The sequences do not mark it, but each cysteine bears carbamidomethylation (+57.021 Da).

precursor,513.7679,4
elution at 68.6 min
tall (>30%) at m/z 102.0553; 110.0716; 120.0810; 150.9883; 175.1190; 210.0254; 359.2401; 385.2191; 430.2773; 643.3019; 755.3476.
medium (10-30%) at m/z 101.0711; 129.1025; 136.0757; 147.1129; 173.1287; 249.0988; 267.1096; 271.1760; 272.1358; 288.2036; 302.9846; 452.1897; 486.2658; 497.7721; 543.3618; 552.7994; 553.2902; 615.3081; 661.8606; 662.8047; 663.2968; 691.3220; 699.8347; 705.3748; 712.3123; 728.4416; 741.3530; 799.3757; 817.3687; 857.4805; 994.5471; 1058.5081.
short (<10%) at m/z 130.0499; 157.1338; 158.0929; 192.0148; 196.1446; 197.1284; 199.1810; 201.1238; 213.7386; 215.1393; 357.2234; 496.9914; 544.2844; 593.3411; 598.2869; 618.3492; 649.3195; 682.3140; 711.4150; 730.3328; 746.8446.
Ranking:
#1 RDLEESSLQHEGQIAALR: near certain, 99%
Modified residues: none
Calculated mass: 2051.0396 Da
Share of listed intensity explained: 64%
Backbone bonds with an ion: 14 of 17
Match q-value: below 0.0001
Neutral mass: 2051.042 Da
What each peak is: 175.1190 y1; 288.2036 y2; 359.2401 y3; 430.2773 y4; 543.3618 y5; 728.4416 y7; 857.4805 y8; 994.5471 y9; 497.7721 y9^2; 618.3492 y11^2; 661.8606 y12^2; 705.3748 y13^2; 272.1358 b2; 385.2191 b3; 643.3019 b5; 730.3328 b6; 817.3687 b7; 1058.5081 b9; 598.2869 b10^2; 662.8047 b11^2; 691.3220 b12^2; 755.3476 b13^2; 158.0929 y1-NH3; 271.1760 y2-NH3; 711.4150 y7-NH3; 552.7994 y10-H2O^2; 553.2902 y10-NH3^2; 682.3140 b12-H2O^2; 746.8446 b13-NH3^2; 357.2234 a3; 615.3081 a5; 173.1287 internal SL-CO; 201.1238 internal SL; 249.0988 internal HE-H2O; 267.1096 internal HE; 452.1897 internal QHEG; 101.0711 Q immonium; 102.0553 E immonium; 110.0716 H immonium

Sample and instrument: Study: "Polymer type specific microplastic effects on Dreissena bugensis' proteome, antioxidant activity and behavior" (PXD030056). The sample was taken from Dreissena rostriformis bugensis. The sample: material: digestive gland. Digested with trypsin. MS/MS acquired on Q Exactive HF-X.